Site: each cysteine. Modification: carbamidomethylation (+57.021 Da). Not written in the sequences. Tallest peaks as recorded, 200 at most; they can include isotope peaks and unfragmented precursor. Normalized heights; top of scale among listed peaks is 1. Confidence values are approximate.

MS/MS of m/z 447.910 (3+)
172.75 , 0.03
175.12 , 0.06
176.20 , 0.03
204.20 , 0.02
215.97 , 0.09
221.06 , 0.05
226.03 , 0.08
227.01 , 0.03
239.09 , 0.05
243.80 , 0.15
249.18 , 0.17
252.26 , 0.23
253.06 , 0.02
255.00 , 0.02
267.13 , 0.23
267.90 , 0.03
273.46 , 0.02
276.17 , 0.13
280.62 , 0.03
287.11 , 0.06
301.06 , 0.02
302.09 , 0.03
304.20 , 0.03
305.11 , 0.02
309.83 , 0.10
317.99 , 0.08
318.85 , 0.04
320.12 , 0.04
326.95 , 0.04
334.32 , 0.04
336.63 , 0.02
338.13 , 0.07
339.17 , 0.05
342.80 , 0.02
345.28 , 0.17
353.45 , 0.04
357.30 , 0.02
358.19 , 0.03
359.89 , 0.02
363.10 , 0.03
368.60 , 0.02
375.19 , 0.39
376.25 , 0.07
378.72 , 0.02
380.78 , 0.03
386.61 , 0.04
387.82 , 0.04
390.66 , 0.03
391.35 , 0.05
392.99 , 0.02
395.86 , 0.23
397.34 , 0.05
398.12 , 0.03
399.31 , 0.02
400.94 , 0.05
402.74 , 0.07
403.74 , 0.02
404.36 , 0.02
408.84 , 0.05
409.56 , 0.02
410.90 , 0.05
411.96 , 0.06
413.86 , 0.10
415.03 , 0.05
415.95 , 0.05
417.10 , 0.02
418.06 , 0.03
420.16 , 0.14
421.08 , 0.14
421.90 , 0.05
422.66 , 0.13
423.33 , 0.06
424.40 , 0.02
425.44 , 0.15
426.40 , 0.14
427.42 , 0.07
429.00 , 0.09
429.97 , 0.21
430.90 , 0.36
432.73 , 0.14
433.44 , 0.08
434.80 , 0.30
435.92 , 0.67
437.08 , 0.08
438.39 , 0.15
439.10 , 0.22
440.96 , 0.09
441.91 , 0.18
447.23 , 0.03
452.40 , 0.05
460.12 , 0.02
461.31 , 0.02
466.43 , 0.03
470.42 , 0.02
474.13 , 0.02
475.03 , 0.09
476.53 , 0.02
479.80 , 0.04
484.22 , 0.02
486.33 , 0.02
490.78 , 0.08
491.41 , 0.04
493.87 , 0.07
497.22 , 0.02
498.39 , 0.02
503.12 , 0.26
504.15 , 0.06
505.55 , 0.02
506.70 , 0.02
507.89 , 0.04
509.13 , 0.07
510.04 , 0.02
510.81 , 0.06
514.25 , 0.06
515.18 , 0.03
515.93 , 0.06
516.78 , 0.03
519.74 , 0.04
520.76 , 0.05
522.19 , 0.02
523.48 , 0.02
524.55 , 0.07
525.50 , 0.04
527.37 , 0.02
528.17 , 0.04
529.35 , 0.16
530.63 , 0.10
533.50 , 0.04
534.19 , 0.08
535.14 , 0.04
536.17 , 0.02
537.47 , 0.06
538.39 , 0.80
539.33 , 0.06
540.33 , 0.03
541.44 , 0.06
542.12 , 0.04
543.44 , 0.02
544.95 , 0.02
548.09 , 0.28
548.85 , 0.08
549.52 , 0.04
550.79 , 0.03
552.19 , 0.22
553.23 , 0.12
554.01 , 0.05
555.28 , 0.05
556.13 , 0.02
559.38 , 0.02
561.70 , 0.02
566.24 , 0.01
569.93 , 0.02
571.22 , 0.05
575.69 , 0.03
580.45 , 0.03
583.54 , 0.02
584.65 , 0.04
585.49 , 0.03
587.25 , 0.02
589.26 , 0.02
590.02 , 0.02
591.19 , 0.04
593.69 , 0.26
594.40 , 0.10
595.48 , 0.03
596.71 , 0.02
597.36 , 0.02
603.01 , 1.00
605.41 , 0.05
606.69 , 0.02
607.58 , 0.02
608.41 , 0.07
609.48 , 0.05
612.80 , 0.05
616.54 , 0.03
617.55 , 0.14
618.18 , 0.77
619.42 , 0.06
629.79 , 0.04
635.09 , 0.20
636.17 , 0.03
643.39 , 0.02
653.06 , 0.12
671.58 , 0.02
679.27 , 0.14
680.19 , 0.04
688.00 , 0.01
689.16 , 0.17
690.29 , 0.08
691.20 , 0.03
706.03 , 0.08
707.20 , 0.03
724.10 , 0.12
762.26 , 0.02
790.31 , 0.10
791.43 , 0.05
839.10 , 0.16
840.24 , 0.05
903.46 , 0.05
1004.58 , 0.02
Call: HEATLTADKVTR
Posterior probability: 99%
Modifications: none | Molecular formula: C56H96N18O20 | Theoretical neutral mass: 1340.7048 Da | Backbone bonds with an ion: 9 of 11 | Source protein: Phosphomannomutase (C8U37_10129, A0A2T5IQT0) | Taxon: Trichococcus patagoniensis | Observed mass: 1340.708 Da | Order not shown by the fragments: A3-T4, T11-R12
Marked peaks: 252.26 is y4++, 267.13 is b2, 276.17 is y2, 345.28 is y6++, 375.19 is y3, 376.25 is y3 isotope, 395.86 is y7++, 420.16 is b8++, 439.10 is b4, 441.91 is p-H2O+++, 503.12 is y4, 504.15 is y4 isotope, 538.39 is y10++, 552.19 is b5, 603.01 is y11++, 618.18 is y5, 653.06 is b6, 689.16 is y6, 690.29 is y6 isotope, 724.10 is b7, 790.31 is y7, 791.43 is y7 isotope, 839.10 is b8, 840.24 is b8 isotope, 903.46 is y8

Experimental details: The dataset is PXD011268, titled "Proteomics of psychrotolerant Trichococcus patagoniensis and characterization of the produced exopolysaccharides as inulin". Organism: Trichococcus patagoniensis. Sample conditions: strain: DSM 18806T; material: cells; treatment: growth at 0 °C; extract: French press lysate, in-gel tryptic digest; fraction: gel slice b. The proteins were cleaved with trypsin. Acquired on LTQ Orbitrap with CID. Fragments were measured at unit resolution, so match them within 0.5 m/z.